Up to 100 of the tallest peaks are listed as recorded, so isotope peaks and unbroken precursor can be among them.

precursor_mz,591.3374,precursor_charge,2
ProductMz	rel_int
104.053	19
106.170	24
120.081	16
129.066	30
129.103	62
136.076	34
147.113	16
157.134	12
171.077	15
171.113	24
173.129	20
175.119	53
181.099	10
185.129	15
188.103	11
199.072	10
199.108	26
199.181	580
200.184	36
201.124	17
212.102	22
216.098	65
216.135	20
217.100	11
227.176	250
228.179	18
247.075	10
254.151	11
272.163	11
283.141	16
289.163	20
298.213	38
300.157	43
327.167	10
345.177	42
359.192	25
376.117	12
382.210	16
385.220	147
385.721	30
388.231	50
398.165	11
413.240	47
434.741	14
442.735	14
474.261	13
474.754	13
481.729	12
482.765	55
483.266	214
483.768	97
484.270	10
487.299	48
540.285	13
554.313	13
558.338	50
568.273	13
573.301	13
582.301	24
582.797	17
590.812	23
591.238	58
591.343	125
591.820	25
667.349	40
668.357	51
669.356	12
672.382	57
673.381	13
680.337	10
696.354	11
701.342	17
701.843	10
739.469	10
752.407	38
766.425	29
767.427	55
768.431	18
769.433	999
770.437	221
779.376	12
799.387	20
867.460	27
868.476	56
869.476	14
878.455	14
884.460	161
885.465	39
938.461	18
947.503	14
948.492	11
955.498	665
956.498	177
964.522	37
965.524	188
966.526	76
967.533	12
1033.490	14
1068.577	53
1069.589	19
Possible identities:
1) IIADPNAVVNR	confident
Modifications: none
Calculated monoisotopic mass: 1180.6564 Da
Mass error: +3.2 ppm
Cleavages seen: 10 of 10
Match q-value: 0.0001
Protein: L-aspartate dehydrogenase (nadX, Q6LZ92)
Location: 207-217
Taxon: Methanococcus maripaludis
Stretches of unproven order: none
Ion assignments:
- 157.134: int IA-CO
- 171.113: int AV
- 175.119: y1
- 185.129: int IA
- 199.181: a2
- 200.184: a2+i
- 212.102: int PN
- 227.176: b2
- 228.179: b2+i
- 283.141: int PNA
- 289.163: y2
- 298.213: b3
- 300.157: int IAD
- 382.210: int PNAV
- 385.220: y7²⁺
- 385.721: y7²⁺+i
- 388.231: y3
- 398.165: int ADPN
- 413.240: b4
- 442.735: y8²⁺
- 487.299: y4
- 558.338: y5
- 672.382: y6
- 673.381: y6+i
- 752.407: y7-NH3
- 769.433: y7
- 770.437: y7+i
- 884.460: y8
- 885.465: y8+i
- 955.498: y9
- 956.498: y9+i
- 1068.577: y10
- 1069.589: y10+i

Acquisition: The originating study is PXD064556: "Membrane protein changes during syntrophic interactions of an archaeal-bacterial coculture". Organisms in this study: Nitratidesulfovibrio vulgaris str. Hildenborough and Methanococcus maripaludis S2. Sample details: treatment: monoculture; material: whole cells; medium: CCMA medium, anaerobic, 37 °C; time: stationary phase. The protease here was trypsin. The spectra come from Orbitrap Exploris 480, and fragmentation was by HCD.